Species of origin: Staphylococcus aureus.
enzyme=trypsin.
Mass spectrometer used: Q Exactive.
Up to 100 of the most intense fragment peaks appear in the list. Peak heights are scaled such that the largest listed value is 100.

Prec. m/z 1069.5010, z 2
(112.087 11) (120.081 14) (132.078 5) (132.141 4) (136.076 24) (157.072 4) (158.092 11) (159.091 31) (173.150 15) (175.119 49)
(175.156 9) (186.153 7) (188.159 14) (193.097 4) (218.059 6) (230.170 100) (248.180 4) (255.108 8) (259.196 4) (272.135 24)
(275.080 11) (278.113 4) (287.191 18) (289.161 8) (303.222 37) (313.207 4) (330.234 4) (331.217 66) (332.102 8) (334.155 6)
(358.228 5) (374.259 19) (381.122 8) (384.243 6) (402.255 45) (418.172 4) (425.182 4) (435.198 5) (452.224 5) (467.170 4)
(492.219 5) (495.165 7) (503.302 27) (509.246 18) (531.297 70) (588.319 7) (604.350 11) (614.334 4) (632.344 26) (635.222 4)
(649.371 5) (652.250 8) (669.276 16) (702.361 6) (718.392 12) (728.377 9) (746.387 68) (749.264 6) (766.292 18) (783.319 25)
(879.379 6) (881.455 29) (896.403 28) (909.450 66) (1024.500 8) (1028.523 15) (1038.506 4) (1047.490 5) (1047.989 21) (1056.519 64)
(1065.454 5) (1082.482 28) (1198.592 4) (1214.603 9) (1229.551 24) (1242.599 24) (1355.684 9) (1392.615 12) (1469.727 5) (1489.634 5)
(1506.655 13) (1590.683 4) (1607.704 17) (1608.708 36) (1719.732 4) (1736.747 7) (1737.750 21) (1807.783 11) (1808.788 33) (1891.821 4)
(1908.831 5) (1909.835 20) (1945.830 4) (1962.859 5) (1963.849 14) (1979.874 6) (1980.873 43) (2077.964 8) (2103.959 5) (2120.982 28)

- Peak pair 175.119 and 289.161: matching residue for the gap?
  The distance between the peaks is 114.042, which fits the residue mass of asparagine (N), 114.043.

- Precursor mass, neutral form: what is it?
  By the relation M = (m/z − 1.00728) × 2, M is 2136.987 Da.

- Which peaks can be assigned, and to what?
  175.119 → y1 +R
289.161 → y2 +N
452.224 → y3 +Y
509.246 → y4 +G
669.276 → y5 +C[Carbamidomethyl]
783.319 → y6 +N
896.403 → y7 +L
1082.482 → y8 +W
1229.551 → y9 +F
1392.615 → y10 +Y
1506.655 → y11 +N
1607.704 → y12 +T
1736.747 → y13 +E
1807.783 → y14 +A
331.217 → b1 +[TMT6plex]-T
402.255 → b2 +A
531.297 → b3 +E
632.344 → b4 +T
746.387 → b5 +N
909.450 → b6 +Y
1056.519 → b7 +F
1242.599 → b8 +W
1355.684 → b9 +L
1469.727 → b10 +N
158.092 → y1-NH3
272.135 → y2-NH3
435.198 → y3-NH3
492.219 → y4-NH3
652.250 → y5-NH3
766.292 → y6-NH3
879.379 → y7-NH3
1065.454 → y8-NH3
1489.634 → y11-NH3
1590.683 → y12-NH3
1719.732 → y13-NH3
384.243 → b2-H2O
614.334 → b4-H2O
728.377 → b5-H2O
1038.506 → b7-H2O
303.222 → a1
374.259 → a2
503.302 → a3
604.350 → a4
718.392 → a5
881.455 → a6
1028.523 → a7
1214.603 → a8
218.059 → internal C[Carbamidomethyl]G
275.080 → internal NC[Carbamidomethyl]
278.113 → internal NY
332.102 → internal NC[Carbamidomethyl]G
334.155 → internal FW
381.122 → internal C[Carbamidomethyl]GY
425.182 → internal NYF
495.165 → internal NC[Carbamidomethyl]GY
112.087 → imm. R-NH3
120.081 → imm. F
136.076 → imm. Y
159.091 → imm. W
230.170 → whole tag

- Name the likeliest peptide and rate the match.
  [TMT6plex]-TAETNYFWLNC[Carbamidomethyl]GYNR [confident]

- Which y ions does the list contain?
  y1, y2, y3, y4, y5, y6, y7, y8, y9, y10, y11, y12, y13 and y14.